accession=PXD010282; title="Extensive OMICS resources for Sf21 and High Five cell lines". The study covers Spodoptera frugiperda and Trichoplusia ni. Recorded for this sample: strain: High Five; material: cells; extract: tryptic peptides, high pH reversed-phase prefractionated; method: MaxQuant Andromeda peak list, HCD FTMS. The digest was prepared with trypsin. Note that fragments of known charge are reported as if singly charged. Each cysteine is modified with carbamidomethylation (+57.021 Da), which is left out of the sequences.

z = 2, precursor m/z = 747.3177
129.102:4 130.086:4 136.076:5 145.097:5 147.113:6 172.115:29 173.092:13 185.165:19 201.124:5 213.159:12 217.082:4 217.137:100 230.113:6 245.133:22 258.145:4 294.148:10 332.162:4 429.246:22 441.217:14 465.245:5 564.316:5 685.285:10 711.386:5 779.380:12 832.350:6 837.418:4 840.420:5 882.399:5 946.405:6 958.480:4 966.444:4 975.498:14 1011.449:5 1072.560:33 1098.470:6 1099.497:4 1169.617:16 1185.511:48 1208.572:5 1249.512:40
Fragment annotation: 217.137 [a2], 1185.511 [y10-64], 1249.512 [y10], 245.133 [b2], 441.217 [y3], 685.285 [y5], 294.148 [y2], 147.113 [y1], 946.405 [y7], 1098.470 [y9-64], 832.350 [y6], 1011.449 [y8-64], 882.399 [y7-64], 201.124 [int IS], 332.162 [b3], 130.086 [y1-17], 129.102 [y1-18], 217.082 [int SE]
Likeliest peptide: MISSENFDEFM[Oxidation]K [near certain, 99%]
Chemical formula: C64H96N14O23S2; Calculated monoisotopic mass: 1492.6214 Da; Error: -0.4 ppm; Intensity explained: 57%; Bond coverage: 8 of 11; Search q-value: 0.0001; Protein's organism: Trichoplusia ni; Observed mass: 1492.621 Da; Order not shown by the fragments: M1-I2, S4-E5, D8-E9